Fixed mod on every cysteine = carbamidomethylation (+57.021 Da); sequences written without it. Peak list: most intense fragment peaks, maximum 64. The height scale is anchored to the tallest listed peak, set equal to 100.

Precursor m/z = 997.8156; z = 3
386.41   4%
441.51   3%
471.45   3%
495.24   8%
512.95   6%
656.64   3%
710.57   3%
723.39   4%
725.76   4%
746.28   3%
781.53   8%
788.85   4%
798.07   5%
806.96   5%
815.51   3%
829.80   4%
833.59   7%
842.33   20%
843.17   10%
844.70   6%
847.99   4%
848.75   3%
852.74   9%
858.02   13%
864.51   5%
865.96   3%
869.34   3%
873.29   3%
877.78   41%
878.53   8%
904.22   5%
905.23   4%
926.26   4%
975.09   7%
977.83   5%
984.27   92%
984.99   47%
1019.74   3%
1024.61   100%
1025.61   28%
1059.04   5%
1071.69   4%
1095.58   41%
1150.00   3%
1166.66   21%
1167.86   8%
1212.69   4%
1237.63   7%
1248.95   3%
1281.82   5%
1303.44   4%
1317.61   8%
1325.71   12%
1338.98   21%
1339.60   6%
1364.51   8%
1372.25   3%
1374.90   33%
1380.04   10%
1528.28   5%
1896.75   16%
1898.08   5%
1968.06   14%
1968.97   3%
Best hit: IALGYDILS[Phospho]EAEEQAAAAAPQAAEAAAAPK - 0.55
Observed mass: 2990.425 Da
Matched peaks:
386.41   4% y(4)
441.51   3% ?
471.45   3% ?
495.24   8% ?
512.95   6% y(11)^2
656.64   3% ?
710.57   3% y(8)-H2O
723.39   4% ?
725.76   4% ?
746.28   3% ?
781.53   8% y(9)-H2O
788.85   4% ?
798.07   5% ?
806.96   5% ?
815.51   3% ?
829.80   4% ?
833.59   7% b(15)-H2O^2
842.33   20% b(15)^2
843.17   10% ?
844.70   6% ?
847.99   4% ?
848.75   3% ?
852.74   9% ?
858.02   13% ?
864.51   5% b(17)-H3PO4^2
865.96   3% ?
869.34   3% ?
873.29   3% ?
877.78   41% b(16)^2
878.53   8% ?
904.22   5% ?
905.23   4% ?
926.26   4% ?
975.09   7% ?
977.83   5% ?
984.27   92% ?
984.99   47% ?
1019.74   3% ?
1024.61   100% y(11)
1025.61   28% y(11) 13C
1059.04   5% ?
1071.69   4% ?
1095.58   41% y(12)
1150.00   3% ?
1166.66   21% y(13)
1167.86   8% y(13) 13C
1212.69   4% ?
1237.63   7% ?
1248.95   3% ?
1281.82   5% ?
1303.44   4% ?
1317.61   8% ?
1325.71   12% b(28)-H3PO4^2
1338.98   21% b(27)^2 or y(27)-H2O^2
1339.60   6% ?
1364.51   8% ?
1372.25   3% ?
1374.90   33% b(28)^2
1380.04   10% y(16)
1528.28   5% ?
1896.75   16% b(18)
1898.08   5% ?
1968.06   14% b(19)
1968.97   3% b(19) 13C

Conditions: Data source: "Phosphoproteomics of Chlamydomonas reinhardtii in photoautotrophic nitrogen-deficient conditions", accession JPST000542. Sample conditions: organism: Chlamydomonas reinhardtii; material: cells; genotype: wild type; medium: photoautotrophic, nitrogen-deficient, air with 5% CO2. Cleaved with trypsin. The instrument was LTQ Orbitrap. Expect fragment mass errors of up to 0.5 m/z.